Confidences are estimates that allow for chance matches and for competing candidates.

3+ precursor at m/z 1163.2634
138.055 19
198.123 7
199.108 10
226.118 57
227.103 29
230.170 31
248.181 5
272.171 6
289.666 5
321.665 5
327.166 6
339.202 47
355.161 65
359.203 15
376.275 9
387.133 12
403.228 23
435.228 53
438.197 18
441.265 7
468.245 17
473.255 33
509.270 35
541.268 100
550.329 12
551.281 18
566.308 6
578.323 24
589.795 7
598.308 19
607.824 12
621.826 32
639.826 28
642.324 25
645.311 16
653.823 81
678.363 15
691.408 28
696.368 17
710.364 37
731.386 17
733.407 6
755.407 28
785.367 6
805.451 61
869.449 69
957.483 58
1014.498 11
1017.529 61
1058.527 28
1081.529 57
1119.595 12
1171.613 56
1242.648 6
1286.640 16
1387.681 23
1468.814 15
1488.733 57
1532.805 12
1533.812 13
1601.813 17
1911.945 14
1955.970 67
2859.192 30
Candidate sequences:
- (+229.16)-M(+15.99)QHLNPDPQLIPEQITTDITPEC(+57.02)LVSPR - very high, 99%
PTMs: a TMT 6/10/11-plex tag on the N-terminus, oxidation on M1 and carbamidomethylation on C23
Chemical formula: C148[13C]4H248N39[15N]O49S2
Calculated mass: 3486.7690 Da
Matched intensity: 79%
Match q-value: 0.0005
From protein: Fermitin family homolog 2 (FERMT2, Q96AC1)
Position in protein: 498-525
Neutral mass: 3486.768 Da
Assignments:
138.055 19 none
198.123 7 PQ-CO internal
199.108 10 TP internal
226.118 57 PQ internal
227.103 29 PE internal
230.170 31 cleaved tag
248.181 5 none
272.171 6 y2
289.666 5 none
321.665 5 b3++
327.166 6 none
339.202 47 PQL internal
355.161 65 PEQ internal
359.203 15 y3
376.275 9 none
387.133 12 PEC(+57.02) internal
403.228 23 none
435.228 53 b5++
438.197 18 PDPQ internal
441.265 7 b2-CH4SO
468.245 17 IPEQ internal
473.255 33 none
509.270 35 none
541.268 100 b7++
550.329 12 none
551.281 18 PDPQL internal
566.308 6 none
578.323 24 b3-CH4SO
589.795 7 b8++
598.308 19 none
607.824 12 none
621.826 32 none
639.826 28 none
642.324 25 b3
645.311 16 b9-NH3++
653.823 81 b9++
678.363 15 none
691.408 28 b4-CH4SO
696.368 17 none
710.364 37 b10++
731.386 17 y6
733.407 6 none
755.407 28 b4
785.367 6 none
805.451 61 b5-CH4SO
869.449 69 b5
957.483 58 y8
1014.498 11 none
1017.529 61 b7-CH4SO
1058.527 28 y9
1081.529 57 b7
1119.595 12 none
1171.613 56 y10
1242.648 6 b9-CH4SO
1286.640 16 y11
1387.681 23 y12
1468.814 15 b11-CH4SO
1488.733 57 y13
1532.805 12 b11
1533.812 13 b11 isotope
1601.813 17 y14
1911.945 14 none
1955.970 67 y17
2859.192 30 none

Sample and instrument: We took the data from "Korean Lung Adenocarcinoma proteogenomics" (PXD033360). Source organism: Homo sapiens. Experimental condition: material: lung tissue; clinical group: never-smoker lung adenocarcinoma without EGFR or ALK alteration; extract: tryptic peptides, high-pH reversed-phase fraction, global proteome; fraction: 12. Proteins were subjected to digestion with trypsin. Measured on Q Exactive (HCD).